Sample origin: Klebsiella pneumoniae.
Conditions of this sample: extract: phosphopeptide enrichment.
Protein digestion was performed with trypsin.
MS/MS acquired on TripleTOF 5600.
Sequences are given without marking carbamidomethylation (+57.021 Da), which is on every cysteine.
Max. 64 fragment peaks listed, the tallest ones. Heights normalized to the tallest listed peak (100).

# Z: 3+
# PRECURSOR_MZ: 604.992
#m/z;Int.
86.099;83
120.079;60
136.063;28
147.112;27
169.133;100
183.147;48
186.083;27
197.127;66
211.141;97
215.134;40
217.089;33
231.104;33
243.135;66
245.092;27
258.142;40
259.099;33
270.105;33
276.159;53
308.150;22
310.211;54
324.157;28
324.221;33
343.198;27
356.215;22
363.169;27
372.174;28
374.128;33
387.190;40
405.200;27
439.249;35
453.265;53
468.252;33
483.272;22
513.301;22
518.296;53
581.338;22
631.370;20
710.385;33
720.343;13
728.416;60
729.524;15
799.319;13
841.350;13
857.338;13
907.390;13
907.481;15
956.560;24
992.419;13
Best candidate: VGDPVIEFDLPLLEEK 99%
Mods: none | Elemental formula: C84H133N17O27 | Monoisotopic mass: 1811.9557 Da | Explained intensity: 32% | Bonds covered: 9 of 15 | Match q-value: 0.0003 | From protein: PTS system glucose-specific EIIA component (crr, W9BB51) | Location: 116-131 | Measured neutral mass: 1811.954 Da | Residues whose order the peaks leave open: V1-V5, F8-L10
Annotated peaks: y1 147.11 | y2 276.16 | y3 405.20 | y4 518.30 | y5 631.37 | y6 728.42 | b5 468.25 | b6 581.34 | b7 710.39 | y2-H2O 258.14 | y3-H2O 387.19 | Imm-L/I 86.10 | Imm-F 120.08